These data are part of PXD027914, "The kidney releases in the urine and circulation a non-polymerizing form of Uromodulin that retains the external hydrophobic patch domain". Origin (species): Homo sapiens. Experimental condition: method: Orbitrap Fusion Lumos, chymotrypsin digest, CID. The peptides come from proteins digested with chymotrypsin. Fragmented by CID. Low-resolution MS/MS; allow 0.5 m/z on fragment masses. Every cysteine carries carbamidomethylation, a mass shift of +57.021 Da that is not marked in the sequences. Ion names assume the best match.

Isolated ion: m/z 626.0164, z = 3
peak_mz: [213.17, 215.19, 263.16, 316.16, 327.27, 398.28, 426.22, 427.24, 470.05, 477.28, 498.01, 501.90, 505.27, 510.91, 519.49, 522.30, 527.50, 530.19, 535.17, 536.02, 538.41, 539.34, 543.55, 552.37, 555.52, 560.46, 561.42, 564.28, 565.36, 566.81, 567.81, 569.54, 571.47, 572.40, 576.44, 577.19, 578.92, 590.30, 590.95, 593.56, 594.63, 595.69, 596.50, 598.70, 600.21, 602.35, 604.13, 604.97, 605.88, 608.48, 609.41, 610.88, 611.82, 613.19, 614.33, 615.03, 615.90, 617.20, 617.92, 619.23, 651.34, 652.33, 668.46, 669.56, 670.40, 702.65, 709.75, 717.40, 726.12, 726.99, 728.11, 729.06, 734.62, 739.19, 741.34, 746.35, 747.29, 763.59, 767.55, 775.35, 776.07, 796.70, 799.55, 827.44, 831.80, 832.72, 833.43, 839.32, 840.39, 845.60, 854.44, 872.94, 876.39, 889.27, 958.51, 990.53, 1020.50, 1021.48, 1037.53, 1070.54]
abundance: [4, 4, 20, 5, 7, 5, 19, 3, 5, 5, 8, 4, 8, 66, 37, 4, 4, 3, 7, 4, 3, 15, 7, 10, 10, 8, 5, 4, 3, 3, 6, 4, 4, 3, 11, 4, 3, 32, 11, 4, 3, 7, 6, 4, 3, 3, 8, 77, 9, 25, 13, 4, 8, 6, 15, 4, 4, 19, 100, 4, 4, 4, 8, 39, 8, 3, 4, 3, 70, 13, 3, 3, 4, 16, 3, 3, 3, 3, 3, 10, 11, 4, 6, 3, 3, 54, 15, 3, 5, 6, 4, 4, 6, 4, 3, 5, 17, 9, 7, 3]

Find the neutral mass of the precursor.
1875.027 Da, where the mass equals 3 times (m/z − 1.00728).

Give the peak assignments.
604.97 is y11^2+; 726.12 is y13^2+; 832.72 is y15^2+; 669.56 is y12^2+; 426.22 is b4; 539.34 is b5; 576.44 is y10^2+; 555.52 is y15^3+ or y5; 775.35 is y14^2+; 668.46 is b6; 327.27 is b3; 213.17 is b2; 427.24 is b4 isotope

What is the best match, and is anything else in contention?
VLNVIEGPVFRPGSKTY
Confidence: 0.99
Runners-up: none in contention